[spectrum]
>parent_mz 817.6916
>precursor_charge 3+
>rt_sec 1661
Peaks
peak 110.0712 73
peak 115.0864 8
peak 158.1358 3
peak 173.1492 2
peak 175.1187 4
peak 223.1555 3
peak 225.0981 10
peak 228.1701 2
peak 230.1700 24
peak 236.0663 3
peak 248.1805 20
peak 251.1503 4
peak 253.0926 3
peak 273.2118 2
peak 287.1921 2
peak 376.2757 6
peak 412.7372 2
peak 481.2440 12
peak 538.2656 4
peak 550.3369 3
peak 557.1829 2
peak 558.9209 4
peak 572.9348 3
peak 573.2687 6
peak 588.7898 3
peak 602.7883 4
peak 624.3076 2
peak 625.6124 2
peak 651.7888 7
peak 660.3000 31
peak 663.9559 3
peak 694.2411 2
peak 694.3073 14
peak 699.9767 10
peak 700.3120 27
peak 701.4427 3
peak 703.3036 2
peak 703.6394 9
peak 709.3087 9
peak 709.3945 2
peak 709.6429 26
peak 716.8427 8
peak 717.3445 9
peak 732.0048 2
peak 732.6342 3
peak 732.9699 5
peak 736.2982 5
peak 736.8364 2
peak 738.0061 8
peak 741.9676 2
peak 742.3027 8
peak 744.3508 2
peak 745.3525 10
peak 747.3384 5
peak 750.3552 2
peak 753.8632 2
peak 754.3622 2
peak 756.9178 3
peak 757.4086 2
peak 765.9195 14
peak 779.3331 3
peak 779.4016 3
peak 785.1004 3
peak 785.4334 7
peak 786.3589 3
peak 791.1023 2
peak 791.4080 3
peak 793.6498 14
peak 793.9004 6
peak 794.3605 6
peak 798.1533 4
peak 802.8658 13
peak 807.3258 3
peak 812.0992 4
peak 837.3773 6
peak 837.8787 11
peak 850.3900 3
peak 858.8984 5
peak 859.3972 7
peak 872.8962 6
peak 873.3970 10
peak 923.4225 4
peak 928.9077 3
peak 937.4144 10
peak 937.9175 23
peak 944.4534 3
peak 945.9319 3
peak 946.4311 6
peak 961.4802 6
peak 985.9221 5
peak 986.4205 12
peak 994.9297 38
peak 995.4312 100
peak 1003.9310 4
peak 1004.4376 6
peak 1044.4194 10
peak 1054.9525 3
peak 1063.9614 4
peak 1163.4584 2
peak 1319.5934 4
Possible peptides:
  [TMT6plex]-GHREHDNEDLGDS[Phospho]AENHLP 99%
Monoisotopic mass: 2450.0451 Da; Error: +3.2 ppm; Backbone bonds with an ion: 9 of 18; From protein: Histidine rich calcium binding protein (Hrc, G5E8J6); Location: 117-135; Taxon: Mus musculus; Termini: one end was not made by the enzyme
Labelled peaks: H immonium at 110.0712, cleaved tag at 230.1700, b1 at 287.1921, b6 2+ at 481.2440, b7 2+ at 538.2656, b8 2+ at 602.7883, b9-NH3 2+ at 651.7888, b9 2+ at 660.3000, b4 at 709.3945, b10 2+ at 716.8427, b10 2+ isotope at 717.3445, b11-NH3 2+ at 736.8364, b11 2+ at 745.3525, b12-NH3 2+ at 794.3605, b12 2+ at 802.8658, b13-H3PO4 2+ at 837.3773, b13-H3PO4 2+ isotope at 837.8787, b14-H3PO4 2+ at 872.8962, b14-H3PO4 2+ isotope at 873.3970, b15-H3PO4 2+ at 937.4144, b6-NH3 at 944.4534, b6 at 961.4802, b9 at 1319.5934

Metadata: Derived from Mus musculus. Sample conditions: strain: C57BL/6J; material: quadriceps muscle; extract: TiO2 phosphopeptide enrichment (acetyl-lysine flow-through); sex: male; mixed groups: young, aged, aged + Corylin, pooled reference. Proteolytic enzyme: trypsin. Measurements were performed with Orbitrap Fusion Lumos as the instrument.